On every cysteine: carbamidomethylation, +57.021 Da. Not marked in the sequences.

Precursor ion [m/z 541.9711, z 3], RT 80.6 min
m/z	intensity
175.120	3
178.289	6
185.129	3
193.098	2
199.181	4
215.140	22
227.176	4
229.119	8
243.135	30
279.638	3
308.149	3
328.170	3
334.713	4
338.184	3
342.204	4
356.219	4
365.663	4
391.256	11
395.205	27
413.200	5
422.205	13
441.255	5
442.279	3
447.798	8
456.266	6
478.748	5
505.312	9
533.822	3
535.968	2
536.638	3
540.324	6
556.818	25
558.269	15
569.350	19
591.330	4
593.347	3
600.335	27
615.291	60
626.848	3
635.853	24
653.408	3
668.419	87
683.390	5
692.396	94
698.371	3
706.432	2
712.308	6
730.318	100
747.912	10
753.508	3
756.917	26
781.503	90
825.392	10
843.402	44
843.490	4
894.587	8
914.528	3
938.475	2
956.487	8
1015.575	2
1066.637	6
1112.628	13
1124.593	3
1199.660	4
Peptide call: KPMVLVILDGYGYR (99%)
Mods: none; Calculated monoisotopic mass: 1622.8854 Da; Precursor mass error: +3.7 ppm; Intensity explained: 65%; Backbone bonds with an ion: 10 of 13; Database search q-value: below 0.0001; Source protein: 2,3-bisphosphoglycerate-independent phosphoglycerate mutase (gpmI, Q8XDE9); Position in protein: 6-19; Taxon: Escherichia coli; Precursor neutral mass: 1622.891 Da
Annotation:
730.318  y6
781.503  b7
668.419  b6
615.291  y5
843.402  y7
395.205  y3
569.350  b5
558.269  y4
422.205  y7++
391.256  b7++
825.392  y7-H2O
505.312  b9++
956.487  y8
894.587  b8
447.798  b8++
229.119  LD internal
712.308  y6-H2O
1066.637  b10
540.324  PMVLV internal
456.266  b4
441.255  PMVL internal
478.748  y8++
413.200  y7-H2O++
342.204  ILD internal
334.713  b6++
199.181  IL-CO internal
227.176  IL internal
365.663  y6++
653.408  PMVLVI internal
279.638  y4++
533.822  b10++
175.120  y1
753.508  a7
328.170  PMV internal
338.184  y2
308.149  y5++
938.475  y8-H2O
535.968  precursor-H2O+++

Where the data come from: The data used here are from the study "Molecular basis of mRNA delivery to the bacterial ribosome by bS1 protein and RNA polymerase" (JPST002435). Species of origin: Escherichia coli. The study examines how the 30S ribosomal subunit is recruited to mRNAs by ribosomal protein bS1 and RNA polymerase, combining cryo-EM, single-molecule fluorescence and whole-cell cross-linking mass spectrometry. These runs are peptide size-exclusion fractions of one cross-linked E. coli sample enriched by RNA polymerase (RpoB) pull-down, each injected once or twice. Experimental condition: fraction: peptide SEC fraction 10. The proteins were cleaved with trypsin. The measurements used Orbitrap Fusion Lumos as the mass spectrometer and HCD for fragmentation.